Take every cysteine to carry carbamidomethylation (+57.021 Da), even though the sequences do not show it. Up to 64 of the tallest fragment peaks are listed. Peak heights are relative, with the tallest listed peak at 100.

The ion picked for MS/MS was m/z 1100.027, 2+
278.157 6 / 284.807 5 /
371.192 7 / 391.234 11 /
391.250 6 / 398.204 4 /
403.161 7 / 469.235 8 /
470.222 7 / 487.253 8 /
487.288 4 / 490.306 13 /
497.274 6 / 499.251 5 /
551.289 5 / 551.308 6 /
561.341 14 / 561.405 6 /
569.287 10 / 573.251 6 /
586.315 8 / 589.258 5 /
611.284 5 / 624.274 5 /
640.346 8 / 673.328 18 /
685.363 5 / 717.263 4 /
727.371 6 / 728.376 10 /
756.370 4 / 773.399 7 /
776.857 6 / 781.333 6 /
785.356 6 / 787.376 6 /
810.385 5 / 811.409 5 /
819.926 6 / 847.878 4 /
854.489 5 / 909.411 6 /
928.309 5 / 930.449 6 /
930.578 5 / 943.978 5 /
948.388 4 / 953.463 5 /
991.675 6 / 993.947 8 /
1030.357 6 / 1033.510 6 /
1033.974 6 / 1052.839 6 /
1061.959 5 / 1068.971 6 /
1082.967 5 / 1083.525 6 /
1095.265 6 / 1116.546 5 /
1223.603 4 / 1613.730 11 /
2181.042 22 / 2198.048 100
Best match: VTTNVAWGTECQQYAVIMK (fairly high)
Mods: only the fixed ones
Monoisotopic mass: 2198.0500 Da
Share of listed intensity explained: 18%
Cleavages seen: 6 of 18
Order taken from the database: V1-A6, W7-T9, E10-Y14, M18-K19
Annotation:
278.157 6 = y2 / 284.807 5 = unknown /
371.192 7 = unknown / 391.234 11 = y3 /
391.250 6 = unknown / 398.204 4 = b4-18 /
403.161 7 = unknown / 469.235 8 = unknown /
470.222 7 = unknown / 487.253 8 = unknown /
487.288 4 = unknown / 490.306 13 = y4 /
497.274 6 = b5-18 / 499.251 5 = unknown /
551.289 5 = unknown / 551.308 6 = unknown /
561.341 14 = y5 / 561.405 6 = unknown /
569.287 10 = b6-17 / 573.251 6 = unknown /
586.315 8 = b6 / 589.258 5 = unknown /
611.284 5 = unknown / 624.274 5 = unknown /
640.346 8 = unknown / 673.328 18 = unknown /
685.363 5 = unknown / 717.263 4 = unknown /
727.371 6 = unknown / 728.376 10 = unknown /
756.370 4 = unknown / 773.399 7 = unknown /
776.857 6 = unknown / 781.333 6 = unknown /
785.356 6 = unknown / 787.376 6 = unknown /
810.385 5 = unknown / 811.409 5 = b8-18 /
819.926 6 = unknown / 847.878 4 = unknown /
854.489 5 = unknown / 909.411 6 = unknown /
928.309 5 = unknown / 930.449 6 = b9 /
930.578 5 = unknown / 943.978 5 = unknown /
948.388 4 = unknown / 953.463 5 = unknown /
991.675 6 = unknown / 993.947 8 = unknown /
1030.357 6 = unknown / 1033.510 6 = unknown /
1033.974 6 = unknown / 1052.839 6 = unknown /
1061.959 5 = unknown / 1068.971 6 = unknown /
1082.967 5 = unknown / 1083.525 6 = unknown /
1095.265 6 = unknown / 1116.546 5 = unknown /
1223.603 4 = unknown / 1613.730 11 = y13 /
2181.042 22 = unknown / 2198.048 100 = unknown

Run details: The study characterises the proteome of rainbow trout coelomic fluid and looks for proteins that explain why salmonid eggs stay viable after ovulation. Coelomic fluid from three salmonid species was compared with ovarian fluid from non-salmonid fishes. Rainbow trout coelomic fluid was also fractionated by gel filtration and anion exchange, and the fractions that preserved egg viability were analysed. The digesting enzyme was trypsin. What were the spectra measured on? timsTOF Pro.